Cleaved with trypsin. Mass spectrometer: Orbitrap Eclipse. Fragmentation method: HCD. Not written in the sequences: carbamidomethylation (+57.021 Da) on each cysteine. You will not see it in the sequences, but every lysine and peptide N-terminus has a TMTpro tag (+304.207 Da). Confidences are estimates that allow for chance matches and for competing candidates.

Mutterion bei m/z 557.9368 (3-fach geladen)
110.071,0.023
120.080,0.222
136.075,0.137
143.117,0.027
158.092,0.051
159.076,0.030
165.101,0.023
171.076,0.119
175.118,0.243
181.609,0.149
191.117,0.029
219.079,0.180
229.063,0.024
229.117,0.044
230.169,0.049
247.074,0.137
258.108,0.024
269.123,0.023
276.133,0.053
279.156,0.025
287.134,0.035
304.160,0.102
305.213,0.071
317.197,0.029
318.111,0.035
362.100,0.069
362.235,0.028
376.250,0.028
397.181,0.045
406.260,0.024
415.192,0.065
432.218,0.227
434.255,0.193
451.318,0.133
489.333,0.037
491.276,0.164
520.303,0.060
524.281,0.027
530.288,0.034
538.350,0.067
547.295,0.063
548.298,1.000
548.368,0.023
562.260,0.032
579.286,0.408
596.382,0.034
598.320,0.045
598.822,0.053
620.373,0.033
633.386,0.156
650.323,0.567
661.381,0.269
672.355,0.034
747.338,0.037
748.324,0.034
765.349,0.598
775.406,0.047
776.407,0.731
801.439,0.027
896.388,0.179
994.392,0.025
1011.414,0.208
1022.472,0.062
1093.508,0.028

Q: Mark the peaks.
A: 548.298 -> b3; 776.407 -> b5; 765.349 -> y6; 650.323 -> y5; 579.286 -> y4; 661.381 -> b4; 175.118 -> y1; 432.218 -> y3; 120.080 -> immonium F; 1011.414 -> y8; 434.255 -> b1; 219.079 -> internal-DM-CO; 896.388 -> y7; 491.276 -> b2; 633.386 -> a4; 247.074 -> internal-DM; 304.160 -> y2; 305.213 -> cleaved tag; 362.100 -> internal-DMD; 415.192 -> y3-NH3; 1022.472 -> b7; 520.303 -> a3; 276.133 -> internal-FQ; 158.092 -> y1-NH3; 229.117 -> internal-ID; 747.338 -> y6-H2O; 287.134 -> y2-NH3; 318.111 -> internal-MDA; 530.288 -> b3-H2O; 748.324 -> y6-NH3; 562.260 -> y4-NH3; 1093.508 -> b8; 994.392 -> y8-NH3; 406.260 -> a1; 258.108 -> internal-QE

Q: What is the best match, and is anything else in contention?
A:
1. EGGIDMDAFQER (prob. 0.99)

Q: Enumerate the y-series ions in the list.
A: y1, y2, y3, y4, y5, y6, y7 and y8.

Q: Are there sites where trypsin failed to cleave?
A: Count: 0.